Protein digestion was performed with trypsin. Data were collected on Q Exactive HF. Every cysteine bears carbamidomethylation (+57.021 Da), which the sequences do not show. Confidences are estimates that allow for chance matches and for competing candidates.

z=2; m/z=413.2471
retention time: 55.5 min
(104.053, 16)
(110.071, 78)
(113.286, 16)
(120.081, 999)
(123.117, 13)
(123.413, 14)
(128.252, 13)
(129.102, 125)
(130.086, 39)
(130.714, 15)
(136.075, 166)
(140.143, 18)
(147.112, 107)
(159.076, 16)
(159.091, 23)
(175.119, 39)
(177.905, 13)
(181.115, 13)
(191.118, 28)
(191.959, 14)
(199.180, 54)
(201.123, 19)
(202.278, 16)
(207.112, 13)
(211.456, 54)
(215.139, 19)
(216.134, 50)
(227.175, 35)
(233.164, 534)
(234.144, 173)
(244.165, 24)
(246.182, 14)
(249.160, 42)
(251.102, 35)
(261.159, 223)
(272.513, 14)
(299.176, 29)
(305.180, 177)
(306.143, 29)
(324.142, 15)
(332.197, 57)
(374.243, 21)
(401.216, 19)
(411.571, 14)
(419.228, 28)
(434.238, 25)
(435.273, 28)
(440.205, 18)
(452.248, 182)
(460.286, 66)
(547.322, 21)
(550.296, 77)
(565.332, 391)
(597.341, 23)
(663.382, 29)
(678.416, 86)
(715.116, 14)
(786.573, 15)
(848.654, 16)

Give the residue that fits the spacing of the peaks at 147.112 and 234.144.
Between the peaks lies a gap of 87.032, matching serine (S), for which the residue mass is 87.032.

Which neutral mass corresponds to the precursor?
The calculation (m/z − 1.00728) × 2 returns 824.480 Da.

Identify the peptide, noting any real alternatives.
FLLFASK (prob. 0.99)

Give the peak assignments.
y1 = 147.112 | y2 = 234.144 | y3 = 305.180 | y4 = 452.248 | y5 = 565.332 | y6 = 678.416 | b2 = 261.159 | b3 = 374.243 | y1-H2O = 129.102 | y1-NH3 = 130.086 | y2-H2O = 216.134 | y4-H2O = 434.238 | y5-H2O = 547.322 | a2 = 233.164 | int(AS) = 159.076 | int(LL-CO) = 199.180 | int(LL) = 227.175 | int(FAS) = 306.143 | int(LFA) = 332.197 | int(LFAS) = 419.228 | imm(F) = 120.081